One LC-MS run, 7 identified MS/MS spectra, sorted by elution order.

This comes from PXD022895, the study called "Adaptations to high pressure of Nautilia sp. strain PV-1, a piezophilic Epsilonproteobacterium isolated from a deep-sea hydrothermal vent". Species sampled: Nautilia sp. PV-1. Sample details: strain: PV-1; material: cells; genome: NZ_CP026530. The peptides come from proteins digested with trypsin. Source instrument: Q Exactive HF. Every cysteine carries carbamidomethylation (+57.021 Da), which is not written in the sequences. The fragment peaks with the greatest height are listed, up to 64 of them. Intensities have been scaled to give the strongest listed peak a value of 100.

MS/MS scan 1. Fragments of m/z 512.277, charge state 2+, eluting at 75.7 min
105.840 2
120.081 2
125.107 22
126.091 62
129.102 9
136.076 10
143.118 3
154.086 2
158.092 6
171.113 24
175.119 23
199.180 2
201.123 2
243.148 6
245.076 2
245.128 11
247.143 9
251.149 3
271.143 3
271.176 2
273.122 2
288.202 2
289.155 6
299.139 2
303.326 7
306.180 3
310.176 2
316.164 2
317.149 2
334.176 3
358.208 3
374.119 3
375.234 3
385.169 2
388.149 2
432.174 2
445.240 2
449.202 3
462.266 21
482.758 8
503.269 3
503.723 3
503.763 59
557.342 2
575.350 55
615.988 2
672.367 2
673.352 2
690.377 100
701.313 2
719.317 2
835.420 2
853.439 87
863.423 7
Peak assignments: 136.076 is immonium Y, 143.118 is a1, 158.092 is y1-NH3, 171.113 is b1, 175.119 is y1, 201.123 is LS internal, 271.176 is y2-NH3, 288.202 is y2, 306.180 is a2, 316.164 is b2-H2O, 317.149 is b2-NH3, 334.176 is b2, 358.208 is y3-NH3, 375.234 is y3, 432.174 is b3-NH3, 445.240 is y4-NH3, 449.202 is b3, 462.266 is y4, 503.269 is prec-H2O++, 503.763 is prec-NH3++, 557.342 is y5-H2O, 575.350 is y5, 672.367 is y6-H2O, 673.352 is y6-NH3, 690.377 is y6, 719.317 is b6-NH3, 853.439 is y7
Peptide matches:
1. (+42.01)-KYDLSSLR, 90%
Formula: C45H74N12O15; Neutral mass: 1022.539 Da

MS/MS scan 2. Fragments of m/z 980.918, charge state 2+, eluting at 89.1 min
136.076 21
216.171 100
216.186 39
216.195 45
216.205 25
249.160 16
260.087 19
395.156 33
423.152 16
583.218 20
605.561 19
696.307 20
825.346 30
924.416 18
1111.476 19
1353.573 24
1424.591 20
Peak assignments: 136.076 is immonium Y, 260.087 is b3, 395.156 is a4, 423.152 is b4, 583.218 is y4, 696.307 is y5, 825.346 is y6, 924.416 is y7, 1353.573 is y11, 1424.591 is y12
Peptide matches:
1. GSDYLADQDAVELM(+15.99)CEK via the M+1 peak, 99%
Formula: C80H126N20O33S2; Neutral mass: 1959.821 Da (M+1 peak)

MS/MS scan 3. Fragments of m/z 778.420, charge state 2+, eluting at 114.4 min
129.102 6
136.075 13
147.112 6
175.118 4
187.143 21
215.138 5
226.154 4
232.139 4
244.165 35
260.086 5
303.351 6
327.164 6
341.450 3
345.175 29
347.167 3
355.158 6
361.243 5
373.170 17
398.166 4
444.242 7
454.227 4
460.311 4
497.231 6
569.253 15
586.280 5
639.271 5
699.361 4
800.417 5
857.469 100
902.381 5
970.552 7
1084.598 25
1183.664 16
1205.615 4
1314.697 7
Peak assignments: 129.102 is y1-H2O, 147.112 is y1, 187.143 is TL-CO internal, 215.138 is TL internal, 260.086 is b3, 345.175 is a4, 355.158 is b4-H2O, 361.243 is y3, 373.170 is b4, 398.166 is PGNE internal, 454.227 is b5-H2O, 460.311 is y4, 497.231 is PGNEV internal, 569.253 is b6-NH3, 586.280 is b6, 699.361 is b7, 857.469 is y8, 970.552 is y9, 1084.598 is y10, 1183.664 is y11
Peptide matches:
1. SN(+0.98)GIVNIPGNEVTLK, 95%
Formula: C67H114N18O24; Neutral mass: 1554.825 Da

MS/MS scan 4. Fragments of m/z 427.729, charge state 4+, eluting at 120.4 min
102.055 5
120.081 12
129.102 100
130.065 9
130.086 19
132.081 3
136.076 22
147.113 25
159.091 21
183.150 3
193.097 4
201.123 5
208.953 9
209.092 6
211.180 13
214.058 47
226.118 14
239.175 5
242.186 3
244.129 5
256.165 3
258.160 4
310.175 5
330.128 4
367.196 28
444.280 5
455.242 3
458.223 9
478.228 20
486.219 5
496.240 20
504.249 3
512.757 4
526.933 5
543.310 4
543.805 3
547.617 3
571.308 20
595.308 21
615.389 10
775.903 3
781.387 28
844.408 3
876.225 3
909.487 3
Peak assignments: 102.055 is immonium E, 129.102 is y1-H2O, 130.086 is y1-NH3, 136.076 is immonium Y, 147.113 is y1, 159.091 is immonium W, 242.186 is b2, 244.129 is DK internal, 310.175 is y2, 330.128 is VDN(+0.98) internal, 367.196 is y3, 455.242 is y7++, 458.223 is KVDN(+0.98) internal, 478.228 is y4-H2O, 496.240 is y4, 504.249 is y8-NH3++, 512.757 is y8++, 543.310 is a5, 571.308 is b5, 595.308 is y5, 781.387 is y6, 909.487 is y7
Peptide matches:
1. IKVDN(+0.98)IDKWVEGYK, 90%
Formula: C79H122N18O24; Neutral mass: 1706.887 Da

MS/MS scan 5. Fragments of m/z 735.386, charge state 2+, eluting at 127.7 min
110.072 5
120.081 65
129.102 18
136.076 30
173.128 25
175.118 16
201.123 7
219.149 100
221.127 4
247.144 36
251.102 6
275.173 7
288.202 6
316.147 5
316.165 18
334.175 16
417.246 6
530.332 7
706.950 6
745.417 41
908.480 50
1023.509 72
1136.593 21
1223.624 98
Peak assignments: 120.081 is immonium F, 136.076 is immonium Y, 173.128 is SL-CO internal, 175.118 is y1, 201.123 is SL internal, 219.149 is a2, 247.144 is b2, 251.102 is YS internal, 288.202 is y2, 316.147 is SLD internal, 316.165 is b3-H2O, 334.175 is b3, 417.246 is y3, 530.332 is y4, 745.417 is y6, 908.480 is y7, 1023.509 is y8, 1136.593 is y9, 1223.624 is y10
Peptide matches:
1. FVSLDYSQIELR, 99%
Formula: C67H104N16O21; Neutral mass: 1468.757 Da; Termini: one end was not made by the enzyme

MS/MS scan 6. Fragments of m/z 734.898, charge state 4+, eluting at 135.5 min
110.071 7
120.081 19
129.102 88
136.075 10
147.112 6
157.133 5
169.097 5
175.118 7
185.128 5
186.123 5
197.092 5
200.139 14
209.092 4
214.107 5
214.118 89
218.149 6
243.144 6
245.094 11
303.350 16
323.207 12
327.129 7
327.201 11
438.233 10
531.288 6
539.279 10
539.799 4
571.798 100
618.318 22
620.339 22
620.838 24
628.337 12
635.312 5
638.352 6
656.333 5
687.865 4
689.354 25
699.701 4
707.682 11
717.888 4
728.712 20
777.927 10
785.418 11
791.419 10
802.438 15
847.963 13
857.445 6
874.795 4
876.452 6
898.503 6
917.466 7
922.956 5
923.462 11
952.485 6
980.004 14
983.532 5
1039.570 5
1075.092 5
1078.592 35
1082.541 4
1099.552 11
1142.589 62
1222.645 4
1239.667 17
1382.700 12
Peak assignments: 110.071 is immonium H, 120.081 is immonium F, 129.102 is y1-H2O, 147.112 is y1, 157.133 is a2, 185.128 is b2, 200.139 is y2-H2O, 218.149 is y2, 323.207 is PPK internal, 327.129 is PDN internal, 438.233 is PPKD internal, 531.288 is y5, 618.318 is y6, 620.339 is y12++, 620.838 is y12++ iso1, 689.354 is y7, 717.888 is b13++, 785.418 is y8-NH3, 791.419 is b14++, 802.438 is y8, 847.963 is b15++, 857.445 is b8, 876.452 is y16++, 917.466 is y9, 1222.645 is y12-NH3, 1239.667 is y12
Peptide matches:
1. LAKPDNFAIVLDHFIPPKDIASANQAK via the M+3 peak, 90%
Formula: C135H213N35O38; Neutral mass: 2935.563 Da (M+3 peak)

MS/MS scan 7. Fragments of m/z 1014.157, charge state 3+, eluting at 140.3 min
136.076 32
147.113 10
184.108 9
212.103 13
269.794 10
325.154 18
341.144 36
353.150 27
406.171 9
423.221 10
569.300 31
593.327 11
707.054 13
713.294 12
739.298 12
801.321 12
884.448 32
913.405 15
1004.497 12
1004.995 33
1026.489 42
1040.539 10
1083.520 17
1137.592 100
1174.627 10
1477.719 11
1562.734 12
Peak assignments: 136.076 is immonium Y, 147.113 is y1, 184.108 is PN-CO internal, 212.103 is PN internal, 341.144 is PNE internal, 423.221 is y3, 569.300 is y10++, 713.294 is b6, 913.405 is b8, 1026.489 is b9, 1040.539 is y9, 1083.520 is b10, 1137.592 is y10, 1477.719 is y13
Peptide matches:
1. SLMDEHSLIGLSYDPNEPGIYQGVFEK via the M+2 peak, 90%
Formula: C136H204N32O45S; Neutral mass: 3039.449 Da (M+2 peak)